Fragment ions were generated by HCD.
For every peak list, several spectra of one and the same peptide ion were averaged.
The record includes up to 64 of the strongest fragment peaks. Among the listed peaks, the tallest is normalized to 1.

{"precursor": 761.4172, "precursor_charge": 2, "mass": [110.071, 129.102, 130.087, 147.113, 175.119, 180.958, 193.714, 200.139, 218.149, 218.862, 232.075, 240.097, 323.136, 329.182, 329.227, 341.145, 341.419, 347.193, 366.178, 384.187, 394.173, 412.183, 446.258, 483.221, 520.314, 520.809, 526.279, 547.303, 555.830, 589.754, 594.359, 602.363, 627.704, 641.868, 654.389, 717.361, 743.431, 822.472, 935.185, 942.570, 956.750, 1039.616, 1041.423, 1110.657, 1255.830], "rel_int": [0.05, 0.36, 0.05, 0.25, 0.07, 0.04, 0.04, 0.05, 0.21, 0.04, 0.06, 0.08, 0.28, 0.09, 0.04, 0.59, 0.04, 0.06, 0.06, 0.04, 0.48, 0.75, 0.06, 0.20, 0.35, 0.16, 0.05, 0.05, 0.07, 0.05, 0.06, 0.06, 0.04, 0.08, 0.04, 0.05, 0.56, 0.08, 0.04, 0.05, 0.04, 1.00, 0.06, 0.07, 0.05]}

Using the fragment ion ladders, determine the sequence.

The neutral mass calculated from the precursor m/z 761.4172 and charge 2+ is 1520.820 Da.

y series (read from the C-terminus; start 19.018, water plus a proton):
y1 147.113: +128.095 = K
y2 218.149: +71.036 = A
y3 347.193: +129.044 = E
y4 446.258: +99.065 = V
y5 547.303: +101.045 = T
y7 743.431: +196.128 = maybe P + V; order not shown
y9 942.570: +199.139 = maybe A + K; order not shown
y10 1039.616: +97.046 = P
y11 1110.657: +71.041 = A
Last y ion to whole peptide (MH+): 411.17 = a stretch that the mass alone does not identify

The b-ion series, read from the N-terminus, with a start of 1.007 (one proton):
b? 240.097: +239.090 = a stretch that the mass alone does not identify
b? 341.145: +101.048 = T
b? 412.183: +71.038 = A
b? 483.221: +71.038 = A

The steps fix <239.090>TAAP<199.139><196.128>TVEAK, where a mass stands for residues that they leave open.

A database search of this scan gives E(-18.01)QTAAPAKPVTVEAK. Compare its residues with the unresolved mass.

239.090: E(-18.01)Q, 239.091 by calculation
199.139: AK, 199.132 by calculation
196.128: PV, 196.121 by calculation
Calculated mass 1520.820 Da; observed 1520.820 Da.

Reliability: 99%
Ion assignments: y1-H2O 129.102, y1-NH3 130.087, y1 147.113, y2-H2O 200.139, y2 218.149, b2 240.097, b3-H2O 323.136, y3-H2O 329.182, b3 341.145, y3 347.193, a4 384.187, b4-H2O 394.173, b4 412.183, y4 446.258, b5 483.221, y10^2 520.314, y10^2 iso1 520.809, y5 547.303, y11^2 555.830, internal-PAKPVT 594.359, y13^2 641.868, y7 743.431, y9 942.570, y10 1039.616, y11 1110.657